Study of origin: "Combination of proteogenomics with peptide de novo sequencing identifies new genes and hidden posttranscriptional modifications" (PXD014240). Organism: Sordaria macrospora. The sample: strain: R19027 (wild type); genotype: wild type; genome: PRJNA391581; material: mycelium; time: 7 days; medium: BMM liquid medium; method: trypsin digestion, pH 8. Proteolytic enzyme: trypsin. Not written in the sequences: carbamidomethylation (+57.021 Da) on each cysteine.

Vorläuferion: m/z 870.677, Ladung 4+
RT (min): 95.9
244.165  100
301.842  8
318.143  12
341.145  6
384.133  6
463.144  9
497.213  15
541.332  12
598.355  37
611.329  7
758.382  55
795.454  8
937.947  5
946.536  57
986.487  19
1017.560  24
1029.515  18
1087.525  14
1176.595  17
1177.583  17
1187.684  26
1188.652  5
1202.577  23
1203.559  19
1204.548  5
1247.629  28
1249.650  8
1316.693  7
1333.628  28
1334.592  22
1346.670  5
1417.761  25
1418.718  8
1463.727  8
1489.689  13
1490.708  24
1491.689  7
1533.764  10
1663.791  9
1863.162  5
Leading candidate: STFTSLLAHAFATNAEQTVGVMDTDICGPSIPK
Posterior probability: 0.90
Modified residues: only the fixed ones
Cleavages seen: 13 of 32
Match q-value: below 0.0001
From protein: Cytosolic Fe-S cluster assembly factor NBP35 (NBP35, A0A8S8ZC52)
Position in protein: 96-128
Measured neutral mass: 3478.679 Da
Residues whose order the peaks leave open: S1-A10, T13-A15, E16-V19, G20-V21, D25-I26, P29-I31, P32-K33
Ions assigned: y(2) 244.17, y(7) 758.38, y(6) 598.36, y(12) 1333.63, b(12) 1247.63, y(11) 1202.58, y(9) 986.49, b(10) 1029.52, b(11) 1176.60, y(10) 1087.53, y(14) 1489.69, b(3)-H2O 318.14, y(5) 541.33, b(15) 1533.76, int MDTD 463.14, b(18)-NH3++ 937.95